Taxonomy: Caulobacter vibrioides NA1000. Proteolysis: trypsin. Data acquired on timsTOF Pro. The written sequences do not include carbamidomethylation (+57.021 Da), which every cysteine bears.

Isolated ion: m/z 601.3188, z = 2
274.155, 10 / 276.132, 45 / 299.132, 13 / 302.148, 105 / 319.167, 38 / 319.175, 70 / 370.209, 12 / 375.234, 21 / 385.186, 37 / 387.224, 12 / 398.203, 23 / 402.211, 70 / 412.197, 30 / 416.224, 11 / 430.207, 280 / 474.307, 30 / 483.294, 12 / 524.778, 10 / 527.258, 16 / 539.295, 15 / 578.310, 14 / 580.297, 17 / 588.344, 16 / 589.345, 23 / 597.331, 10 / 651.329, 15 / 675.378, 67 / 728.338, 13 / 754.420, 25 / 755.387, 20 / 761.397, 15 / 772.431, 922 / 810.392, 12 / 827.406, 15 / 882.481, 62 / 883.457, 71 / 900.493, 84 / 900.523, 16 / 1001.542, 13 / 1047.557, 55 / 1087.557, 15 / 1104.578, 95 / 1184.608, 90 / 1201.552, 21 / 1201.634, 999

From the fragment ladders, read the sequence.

Converting the precursor at m/z 601.3188 (2+) to neutral mass gives 1200.623 Da.

Take water plus a proton (19.018) as the start and read the y series from the C-terminus:
y? 375.234: +356.216 = a gap (residues unknown)
y? 474.307: +99.073 = V
y? 588.344: +114.037 = N
y? 675.378: +87.034 = S
y? 772.431: +97.053 = P
y? 900.493: +128.062 = Q
y? 1047.557: +147.064 = F
y? 1104.578: +57.021 = G
What is left from the last y ion to MH+: 97.05 = P

The b ladder begins at 1.007 (a proton) and is read from the N-terminus:
b? 302.148: +301.141 = a gap (residues unknown)
b? 430.207: +128.059 = Q
b? 527.258: +97.051 = P
b? 728.338: +201.080 = maybe N + S; order not shown
b? 827.406: +99.068 = V
Interval from the last b ion to the full peptide (MH+ less H2O): 356.21 = a gap (residues unknown)

These steps get as far as PGFQPSNV<gap 356.216>, leaving the gaps open.

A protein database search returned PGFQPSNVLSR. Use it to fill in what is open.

LSR weighs 356.217, for the gap of 356.216.
Total: 1200.625 Da calculated, 1200.623 Da from the precursor.

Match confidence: near certain, 99%
Matched peaks:
375.234 y3 +LSR
474.307 y4 +V
588.344 y5 +N
675.378 y6 +S
772.431 y7 +P
900.493 y8 +Q
1047.557 y9 +F
1104.578 y10 +G
302.148 b3 +PGF
430.207 b4 +Q
527.258 b5 +P
728.338 b7 +SN
827.406 b8 +V
754.420 y7-H2O
882.481 y8-H2O
883.457 y8-NH3
1087.557 y10-NH3
412.197 b4-H2O
810.392 b8-NH3
274.155 a3
402.211 a4
1201.634 parent
276.132 int(FQ)
398.203 int(PSNV)